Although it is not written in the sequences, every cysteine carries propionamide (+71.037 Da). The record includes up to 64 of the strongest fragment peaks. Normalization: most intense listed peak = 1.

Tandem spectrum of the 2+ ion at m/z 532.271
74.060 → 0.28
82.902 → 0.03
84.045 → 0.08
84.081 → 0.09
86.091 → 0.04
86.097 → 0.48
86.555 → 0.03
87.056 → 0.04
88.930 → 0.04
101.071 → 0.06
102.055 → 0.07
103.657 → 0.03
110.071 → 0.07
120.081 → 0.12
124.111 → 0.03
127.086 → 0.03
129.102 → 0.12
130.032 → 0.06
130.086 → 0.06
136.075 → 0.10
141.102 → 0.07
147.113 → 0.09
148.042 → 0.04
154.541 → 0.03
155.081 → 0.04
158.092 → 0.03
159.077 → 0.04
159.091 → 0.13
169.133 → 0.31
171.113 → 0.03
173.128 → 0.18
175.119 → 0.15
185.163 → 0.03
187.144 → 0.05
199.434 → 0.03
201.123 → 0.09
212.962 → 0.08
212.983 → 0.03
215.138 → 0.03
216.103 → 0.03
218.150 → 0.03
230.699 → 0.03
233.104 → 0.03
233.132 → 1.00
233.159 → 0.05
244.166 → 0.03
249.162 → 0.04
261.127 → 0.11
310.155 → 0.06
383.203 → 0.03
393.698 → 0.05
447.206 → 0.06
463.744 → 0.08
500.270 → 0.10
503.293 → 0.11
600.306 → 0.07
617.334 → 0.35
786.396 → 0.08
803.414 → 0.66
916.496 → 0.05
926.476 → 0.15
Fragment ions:
- y1 +R, 175.119
- y4 +TNL, 503.293
- y5 +N, 617.334
- y6 +W, 803.414
- y7 +I, 916.496
- b2 +M[Oxidation]I, 261.127
- b3 +W, 447.206
- y1-NH3, 158.092
- y5-NH3, 600.306
- y6-NH3++, 393.698
- a2, 233.132
- p-CH4SO++, 500.270
- T immonium, 74.060
- L/I immonium, 86.097
- N immonium, 87.056
- W immonium, 159.091
Best match: M[Oxidation]IWNTNLR - 0.99
PTMs: oxidation on M1
Formula: C46H74N14O13S
Monoisotopic mass: 1062.5280 Da
Bonds covered: 5 of 7
Source protein: Ammonium transporter Rh type C (RHCG, Q2T9S6)
Precursor neutral mass: 1062.527 Da
Residues the ladder does not order: T5-L7

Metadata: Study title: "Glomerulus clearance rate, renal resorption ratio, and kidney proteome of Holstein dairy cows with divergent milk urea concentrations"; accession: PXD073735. The sample was obtained from Bos taurus. The peptides come from proteins digested with trypsin. Tandem mass spectra were obtained on Q Exactive HF.